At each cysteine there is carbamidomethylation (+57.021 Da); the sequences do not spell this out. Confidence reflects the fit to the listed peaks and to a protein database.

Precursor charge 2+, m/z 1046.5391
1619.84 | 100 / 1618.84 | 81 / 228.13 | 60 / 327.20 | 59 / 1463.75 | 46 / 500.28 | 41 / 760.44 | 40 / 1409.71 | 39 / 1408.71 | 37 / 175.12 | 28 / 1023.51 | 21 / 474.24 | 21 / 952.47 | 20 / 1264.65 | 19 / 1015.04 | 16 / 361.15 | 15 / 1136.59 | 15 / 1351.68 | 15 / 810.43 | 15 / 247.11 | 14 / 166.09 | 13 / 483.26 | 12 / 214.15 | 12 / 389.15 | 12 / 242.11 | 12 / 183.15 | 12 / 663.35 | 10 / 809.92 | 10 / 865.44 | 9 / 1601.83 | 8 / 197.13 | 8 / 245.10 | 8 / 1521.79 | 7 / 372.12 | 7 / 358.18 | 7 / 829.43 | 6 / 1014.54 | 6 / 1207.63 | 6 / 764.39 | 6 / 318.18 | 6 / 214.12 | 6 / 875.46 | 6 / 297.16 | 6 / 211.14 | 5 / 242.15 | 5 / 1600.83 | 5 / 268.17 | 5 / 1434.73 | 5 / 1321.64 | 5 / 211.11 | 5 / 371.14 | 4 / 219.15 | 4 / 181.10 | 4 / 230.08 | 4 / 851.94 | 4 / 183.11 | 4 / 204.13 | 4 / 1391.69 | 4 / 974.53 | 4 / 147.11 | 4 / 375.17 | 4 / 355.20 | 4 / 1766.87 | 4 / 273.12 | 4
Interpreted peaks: [(175.12, "y1"), (183.15, "internal PL-28"), (211.11, "b2-17"), (211.14, "internal PL"), (214.12, "internal NV"), (228.13, "b2"), (242.15, "internal GAL"), (245.10, "internal M(+15.99)P"), (247.11, "internal VM(+15.99)"), (268.17, "internal PLG"), (273.12, "y2-17"), (327.20, "b3"), (355.20, "internal PLGS"), (358.18, "internal M(+15.99)PL"), (361.15, "internal NVM(+15.99)"), (474.24, "b4"), (483.26, "y4-17"), (500.28, "y4"), (663.35, "y5"), (764.39, "y6"), (809.92, "y16(2+)"), (810.43, "y16(2+) isotope"), (865.44, "y7"), (952.47, "y8"), (1014.54, "p-64(2+)"), (1015.04, "p-64(2+) isotope"), (1023.51, "y9"), (1136.59, "y10"), (1207.63, "y11"), (1264.65, "y12"), (1351.68, "y13"), (1408.71, "y14"), (1409.71, "y14 isotope"), (1521.79, "y15"), (1600.83, "y16-18"), (1601.83, "y16-18 isotope"), (1618.84, "y16"), (1619.84, "y16 isotope")]
Match: INVM(+15.99)PLGSGALASTTYPLDR - confident
Modified residues: oxidation on M4
Elemental formula: C91H150N24O30S
Cleavages seen: 16 of 19
Residues the ladder does not order: I1-N2, P17-D19

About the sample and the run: Conditions of this sample: organism: SEM1b microbial consortium (Ruminiclostridium thermocellum, Coprothermobacter proteolyticus, Methanothermobacter thermautotrophicus and others); material: cells from culture; medium: spruce cellulose medium; time: 18 h. Digestion of the proteins employed trypsin. The fragmentation method was HCD, and the measurements were made on Q Exactive.